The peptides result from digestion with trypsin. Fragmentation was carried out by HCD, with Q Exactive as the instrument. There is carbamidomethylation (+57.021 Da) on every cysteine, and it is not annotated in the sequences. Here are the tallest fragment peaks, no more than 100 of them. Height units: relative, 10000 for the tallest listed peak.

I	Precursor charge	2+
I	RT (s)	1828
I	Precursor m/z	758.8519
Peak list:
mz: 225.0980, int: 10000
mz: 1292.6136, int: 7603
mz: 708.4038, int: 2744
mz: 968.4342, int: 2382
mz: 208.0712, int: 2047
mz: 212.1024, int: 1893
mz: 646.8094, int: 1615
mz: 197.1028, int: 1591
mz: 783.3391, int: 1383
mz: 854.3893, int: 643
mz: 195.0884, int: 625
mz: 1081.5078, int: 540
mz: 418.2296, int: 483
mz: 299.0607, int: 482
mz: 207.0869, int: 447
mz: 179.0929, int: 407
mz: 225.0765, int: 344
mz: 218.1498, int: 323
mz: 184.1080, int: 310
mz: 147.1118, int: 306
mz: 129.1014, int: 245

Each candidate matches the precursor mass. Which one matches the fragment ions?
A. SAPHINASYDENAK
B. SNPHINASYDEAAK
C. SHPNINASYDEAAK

Best fit: C
Matched b and y ions: 2 for A, 7 for B and 9 for C.

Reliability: almost certain
Ion assignments:
- 129.1014: y1-H2O
- 147.1118: y1
- 184.1080: internal PN-CO
- 197.1028: a2
- 207.0869: b2-H2O
- 212.1024: internal PN
- 218.1498: y2
- 225.0980: b2
- 418.2296: y4
- 646.8094: y12++
- 854.3893: y8
- 968.4342: y9
- 1081.5078: y10
- 1292.6136: y12